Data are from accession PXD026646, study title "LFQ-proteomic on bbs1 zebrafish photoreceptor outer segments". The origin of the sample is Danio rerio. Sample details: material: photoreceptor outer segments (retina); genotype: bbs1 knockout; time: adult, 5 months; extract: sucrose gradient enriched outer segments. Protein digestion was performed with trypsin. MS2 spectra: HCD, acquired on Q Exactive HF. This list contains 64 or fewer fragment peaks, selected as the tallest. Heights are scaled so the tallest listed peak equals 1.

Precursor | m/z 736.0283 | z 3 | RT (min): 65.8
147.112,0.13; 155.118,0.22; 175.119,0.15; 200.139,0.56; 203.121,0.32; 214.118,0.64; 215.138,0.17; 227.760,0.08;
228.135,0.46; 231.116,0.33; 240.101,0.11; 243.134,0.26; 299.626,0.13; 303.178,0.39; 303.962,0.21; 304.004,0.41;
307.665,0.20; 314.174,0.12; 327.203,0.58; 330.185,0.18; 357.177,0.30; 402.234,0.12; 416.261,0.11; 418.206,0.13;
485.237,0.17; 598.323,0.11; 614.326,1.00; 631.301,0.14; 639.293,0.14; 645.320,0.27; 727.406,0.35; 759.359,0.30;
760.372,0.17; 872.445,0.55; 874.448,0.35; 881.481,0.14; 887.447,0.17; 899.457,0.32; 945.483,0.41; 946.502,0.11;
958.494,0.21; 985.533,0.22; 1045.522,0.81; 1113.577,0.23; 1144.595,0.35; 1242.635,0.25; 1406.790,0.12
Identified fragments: 614.326 = y5; 945.483 = y8; 303.178 = y2; 874.448 = y7; 727.406 = y6; 231.116 = b2; 203.121 = a2; 307.665 = y5^2; 330.185 = b3; 175.119 = y1; 881.481 = y8-CH4SO; 418.206 = y3
Plausible peptides:
  VMVATQEQM[Oxidation]NLAM[Oxidation]LPVDQR - firm
Mods: oxidation on M9 and oxidation on M13 | Chemical formula: C91H156N26O31S3 | Precursor mass error: +1.8 ppm | Explained intensity: 30% | Protein match: NADH dehydrogenase [ubiquinone] 1 beta subcomplex subunit 7 (ndufb7, Q6P6E5) | Residues: 38-56 | Organism: Danio rerio | Neutral mass: 2205.063 Da